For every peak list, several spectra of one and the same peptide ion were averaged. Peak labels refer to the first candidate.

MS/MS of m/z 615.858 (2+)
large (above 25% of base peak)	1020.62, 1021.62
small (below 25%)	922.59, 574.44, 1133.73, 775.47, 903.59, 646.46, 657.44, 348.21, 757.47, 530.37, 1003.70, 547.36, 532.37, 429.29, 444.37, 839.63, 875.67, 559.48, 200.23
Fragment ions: y9 = 1020.62; y9 iso1 = 1021.62; y5 = 574.44; y10 = 1133.73; y7-17 = 775.47; y8-18 = 903.59; b6 = 657.44; y9-17 = 1003.70; y4-17 = 444.37; b8-18 = 839.63
Interpretation: PIVEFALSQVK - highly likely
Modifications: none; Elemental formula: C58H95N13O16; Theoretical neutral mass: 1229.7020 Da; Bonds covered: 3 of 10

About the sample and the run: The sample comes from Zea mays. Peptide fragmentation: HCD. Fragment tolerance: 0.5 m/z.